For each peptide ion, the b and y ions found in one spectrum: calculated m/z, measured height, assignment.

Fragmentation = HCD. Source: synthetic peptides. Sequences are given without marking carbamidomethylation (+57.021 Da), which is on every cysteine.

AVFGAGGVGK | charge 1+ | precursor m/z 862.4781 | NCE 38
-----
• 204.134 → 100 (y2+);
• 417.246 → 55 (y5+);
• 360.224 → 34 (y4+);
• 545.304 → 31 (y7+);
• 303.203 → 29 (y3+);
• 171.113 → 24 (b2+);
• 692.373 → 22 (y8+);
• 488.283 → 20 (y6+);
• 375.203 → 19 (b4+);
• 147.113 → 18 (y1+);
• 560.283 → 13 (b7+);
• 318.181 → 7 (b3+);
• 446.240 → 4 (b5+);
• 503.261 → 3 (b6+)
-----

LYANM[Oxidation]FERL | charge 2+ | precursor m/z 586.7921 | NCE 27
-----
• 896.429 → 100 (y7+);
• 277.155 → 42 (b2+);
• 825.392 → 30 (y6+);
• 530.250 → 23 (y8++);
• 1059.493 → 19 (y8+);
• 564.314 → 17 (y4+);
• 711.349 → 13 (y5+);
• 448.718 → 10 (y7++);
• 288.203 → 8 (y2+);
• 348.192 → 7 (b3+);
• 417.246 → 6 (y3+);
• 413.200 → 5 (y6++);
• 132.102 → 2 (y1+);
• 462.235 → 2 (b4+);
• 609.270 → 2 (b5+)
-----

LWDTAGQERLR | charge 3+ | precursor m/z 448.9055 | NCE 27
-----
• 523.273 → 100 (y9++);
• 616.313 → 49 (y10++);
• 465.759 → 29 (y8++);
• 300.171 → 6 (b2+);
• 415.236 → 3 (y7++);
• 175.119 → 2 (y1+);
• 379.717 → 2 (y6++)
-----

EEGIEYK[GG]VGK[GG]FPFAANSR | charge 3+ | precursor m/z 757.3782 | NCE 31
-----
• 762.389 → 100 (y7+);
• 909.458 → 27 (y8+);
• 381.698 → 24 (y7++);
• 518.268 → 19 (y5+);
• 665.337 → 15 (y6+);
• 447.231 → 13 (y4+);
• 1208.617 → 13 (y10+);
• 316.114 → 10 (b3+);
• 775.415 → 8 (y12++);
• 259.092 → 7 (b2+);
• 856.947 → 7 (y13++);
• 921.468 → 7 (y14++);
• 1307.686 → 7 (y11+);
• 455.233 → 5 (y8++);
• 1006.521 → 5 (y16++);
• 912.452 → 4 (b14++);
• 1062.510 → 4 (b8+);
• 376.194 → 3 (y3+);
• 654.346 → 3 (y11++);
• 1151.596 → 3 (y9+);
• 175.119 → 2 (y1+);
• 262.151 → 2 (y2+);
• 429.198 → 2 (b4+);
• 604.812 → 2 (y10++);
• 963.442 → 2 (b7+);
• 558.241 → 1 (b5+);
• 576.301 → 1 (y9++);
• 721.304 → 1 (b6+);
• 978.010 → 1 (y15++)
-----

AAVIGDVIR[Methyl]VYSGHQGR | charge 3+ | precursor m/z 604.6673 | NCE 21
-----
• 729.384 → 100 (y13++);
• 785.926 → 86 (y14++);
• 242.150 → 36 (b3+);
• 835.460 → 20 (y15++);
• 355.234 → 14 (b4+);
• 700.873 → 12 (y12++);
• 143.081 → 9 (b2+);
• 641.311 → 7 (y6+);
• 643.360 → 7 (y11++);
• 455.279 → 5 (b9++);
• 593.826 → 5 (y10++);
• 504.814 → 3 (b10++);
• 804.375 → 3 (y7+);
• 537.284 → 2 (y9++);
• 554.279 → 2 (y5+);
• 726.902 → 2 (b14++);
• 1008.620 → 2 (b10+);
• 321.159 → 1 (y6++);
• 412.255 → 1 (b5+)
-----

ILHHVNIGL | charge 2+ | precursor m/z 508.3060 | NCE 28
-----
• 357.706 → 100 (b6++);
• 714.405 → 79 (b6+);
• 189.123 → 54 (y2+);
• 442.759 → 38 (b8++);
• 414.248 → 33 (b7++);
• 132.102 → 28 (y1+);
• 600.362 → 23 (b5+);
• 827.489 → 22 (b7+);
• 789.437 → 19 (y7+);
• 501.293 → 17 (b4+);
• 884.510 → 17 (b8+);
• 227.175 → 12 (b2+);
• 302.207 → 11 (y3+);
• 364.234 → 11 (b3+);
• 902.521 → 7 (y8+);
• 451.764 → 5 (y8++);
• 652.378 → 5 (y6+);
• 300.684 → 3 (b5++);
• 395.222 → 2 (y7++);
• 416.250 → 2 (y4+)
-----

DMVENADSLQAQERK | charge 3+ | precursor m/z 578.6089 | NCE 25
-----
• 744.376 → 100 (y13++);
• 694.842 → 85 (y12++);
• 247.075 → 37 (b2+);
• 630.321 → 35 (y11++);
• 573.299 → 9 (y10++);
• 346.143 → 7 (b3+);
• 537.781 → 5 (y9++);
• 480.267 → 3 (y8++);
• 759.411 → 3 (y6+);
• 959.527 → 3 (y8+);
• 303.214 → 2 (y2+);
• 560.315 → 2 (y4+);
• 631.352 → 2 (y5+);
• 475.186 → 1 (b4+);
• 1074.554 → 1 (y9+)
-----